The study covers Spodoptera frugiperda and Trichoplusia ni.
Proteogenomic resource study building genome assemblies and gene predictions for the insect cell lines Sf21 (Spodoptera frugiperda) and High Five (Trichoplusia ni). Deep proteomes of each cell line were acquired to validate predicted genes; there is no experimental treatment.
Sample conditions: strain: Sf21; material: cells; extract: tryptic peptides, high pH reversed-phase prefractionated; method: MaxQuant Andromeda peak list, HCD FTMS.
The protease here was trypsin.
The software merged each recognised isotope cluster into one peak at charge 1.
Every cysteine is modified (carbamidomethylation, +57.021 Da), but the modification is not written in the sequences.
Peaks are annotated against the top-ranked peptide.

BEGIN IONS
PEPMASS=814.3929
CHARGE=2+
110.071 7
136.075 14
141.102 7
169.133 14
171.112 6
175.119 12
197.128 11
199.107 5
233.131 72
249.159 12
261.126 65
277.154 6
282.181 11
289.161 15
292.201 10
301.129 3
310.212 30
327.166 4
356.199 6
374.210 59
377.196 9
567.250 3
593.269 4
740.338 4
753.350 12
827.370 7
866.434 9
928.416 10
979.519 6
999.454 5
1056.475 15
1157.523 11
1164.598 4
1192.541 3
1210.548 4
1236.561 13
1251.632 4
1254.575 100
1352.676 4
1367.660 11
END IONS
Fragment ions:
| m/z | ion |
|---|---|
| 1254.58 | y12 |
| 233.13 | a2 |
| 261.13 | b2 |
| 374.21 | b3 |
| 310.21 | b3-CH4SO |
| 1056.48 | y10 |
| 1236.56 | y12-H2O |
| 175.12 | y1 |
| 1157.52 | y11 |
| 197.13 | b2-CH4SO |
| 1367.66 | y13 |
| 928.42 | y8 |
| 377.20 | y3 |
| 827.37 | y7 |
| 171.11 | int. PT-CO |
| 356.20 | b3-H2O |
| 199.11 | int. PT |
| 999.45 | y9 |
| 327.17 | int. PTGA |
| 740.34 | y6 |
| 593.27 | y5 |
Assignment: M[+15.9949]ILPTGATSFSEAMR (0.99)
Modified residues: oxidation on M1; Formula: C69H114N18O23S2; Precursor mass error: -2.0 ppm; Bond coverage: 11 of 14; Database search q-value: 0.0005; Stretches of unproven order: M1-I2, S11-E12, A13-M14